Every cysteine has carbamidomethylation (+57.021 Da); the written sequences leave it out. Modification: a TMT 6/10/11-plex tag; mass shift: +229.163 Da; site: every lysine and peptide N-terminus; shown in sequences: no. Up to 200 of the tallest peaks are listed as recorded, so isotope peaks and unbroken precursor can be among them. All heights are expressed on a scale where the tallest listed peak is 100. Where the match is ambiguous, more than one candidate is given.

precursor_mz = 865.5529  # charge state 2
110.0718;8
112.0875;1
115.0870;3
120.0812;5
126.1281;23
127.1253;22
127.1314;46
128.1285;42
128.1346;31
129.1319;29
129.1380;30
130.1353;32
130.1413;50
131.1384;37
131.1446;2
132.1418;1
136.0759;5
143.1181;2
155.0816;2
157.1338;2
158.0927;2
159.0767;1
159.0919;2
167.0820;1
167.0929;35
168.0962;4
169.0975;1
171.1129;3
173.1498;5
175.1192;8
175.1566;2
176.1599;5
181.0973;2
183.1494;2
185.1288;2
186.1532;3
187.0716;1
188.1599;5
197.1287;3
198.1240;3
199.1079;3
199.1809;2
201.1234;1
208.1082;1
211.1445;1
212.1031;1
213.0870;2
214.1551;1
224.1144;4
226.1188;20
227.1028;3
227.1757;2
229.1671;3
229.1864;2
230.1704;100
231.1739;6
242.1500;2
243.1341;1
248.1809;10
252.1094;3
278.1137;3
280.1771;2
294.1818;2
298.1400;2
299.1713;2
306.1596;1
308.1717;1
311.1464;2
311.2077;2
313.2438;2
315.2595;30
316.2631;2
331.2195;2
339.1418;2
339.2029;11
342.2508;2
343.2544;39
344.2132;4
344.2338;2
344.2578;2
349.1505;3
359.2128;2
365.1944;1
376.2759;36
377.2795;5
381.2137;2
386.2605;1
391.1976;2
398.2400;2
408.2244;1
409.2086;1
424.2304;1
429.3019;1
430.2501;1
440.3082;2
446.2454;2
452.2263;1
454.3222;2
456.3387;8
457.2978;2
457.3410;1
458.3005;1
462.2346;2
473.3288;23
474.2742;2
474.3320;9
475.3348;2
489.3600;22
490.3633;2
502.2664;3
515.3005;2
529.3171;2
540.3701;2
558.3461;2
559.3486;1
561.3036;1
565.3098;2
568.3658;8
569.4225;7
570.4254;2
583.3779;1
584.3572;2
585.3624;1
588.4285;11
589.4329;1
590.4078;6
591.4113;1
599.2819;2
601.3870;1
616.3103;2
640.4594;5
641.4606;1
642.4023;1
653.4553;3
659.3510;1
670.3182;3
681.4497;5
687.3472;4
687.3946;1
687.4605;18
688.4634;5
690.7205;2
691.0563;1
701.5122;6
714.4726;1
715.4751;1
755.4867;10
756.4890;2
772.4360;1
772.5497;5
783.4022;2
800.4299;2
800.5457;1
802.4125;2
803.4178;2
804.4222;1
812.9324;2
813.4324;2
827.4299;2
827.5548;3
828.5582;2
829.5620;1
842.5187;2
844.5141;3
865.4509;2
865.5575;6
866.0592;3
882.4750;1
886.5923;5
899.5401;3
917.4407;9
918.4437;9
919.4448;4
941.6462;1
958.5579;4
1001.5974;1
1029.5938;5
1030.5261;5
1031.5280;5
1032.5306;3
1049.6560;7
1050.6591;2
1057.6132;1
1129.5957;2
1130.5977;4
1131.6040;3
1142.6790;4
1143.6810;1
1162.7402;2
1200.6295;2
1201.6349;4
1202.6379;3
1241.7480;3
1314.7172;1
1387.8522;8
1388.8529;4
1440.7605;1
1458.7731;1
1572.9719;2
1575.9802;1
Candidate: LPQIYNALVIK, confident
Formula: C77[13C]8H142N16[15N]2O19 | Explained intensity: 62% | Bonds covered: 10 of 10 | From protein: ATP synthase subunit beta (atpD, Q31KS4) | Species: Synechococcus elongatus | Stretches of unproven order: none
Fragment matches: 126.1281 [tag reporter], 127.1253 [tag reporter], 127.1314 [tag reporter], 128.1285 [tag reporter], 128.1346 [tag reporter], 129.1319 [tag reporter], 129.1380 [tag reporter], 130.1353 [tag reporter], 130.1413 [tag reporter], 131.1384 [tag reporter], 131.1446 [tag reporter], 132.1418 [tag reporter isotope], 136.0759 [Y immonium], 230.1704 [intact tag], 231.1739 [intact tag isotope], 299.1713 [int. NAL], 315.2595 [a1], 316.2631 [a1 isotope], 339.2029 [int. PQI], 343.2544 [b1], 344.2578 [b1 isotope], 349.1505 [int. YNA], 376.2759 [y1], 377.2795 [y1 isotope], 391.1976 [int. IYN], 398.2400 [int. NALV], 440.3082 [b2], 462.2346 [int. IYNA], 489.3600 [y2], 490.3633 [y2 isotope], 502.2664 [int. PQIY], 540.3701 [a3], 568.3658 [b3], 588.4285 [y3], 589.4329 [y3 isotope], 616.3103 [int. PQIYN], 653.4553 [a4], 681.4497 [b4], 687.3472 [int. PQIYNA], 701.5122 [y4], 772.5497 [y5], 844.5141 [b5], 865.5575 [parent 2+], 866.0592 [parent 2+ isotope], 886.5923 [y6], 958.5579 [b6], 1001.5974 [a7], 1029.5938 [b7], 1049.6560 [y7], 1050.6591 [y7 isotope], 1142.6790 [b8], 1143.6810 [b8 isotope], 1162.7402 [y8], 1241.7480 [b9], 1387.8522 [y10], 1388.8529 [y10 isotope]

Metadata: The sample is from Synechococcus elongatus PCC 7942 = FACHB-805. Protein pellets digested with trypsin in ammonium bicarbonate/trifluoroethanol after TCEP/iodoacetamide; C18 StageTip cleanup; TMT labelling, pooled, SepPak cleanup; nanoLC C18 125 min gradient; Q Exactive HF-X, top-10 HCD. The sample: strain: PCC 7942. Enzyme used for proteolysis: trypsin.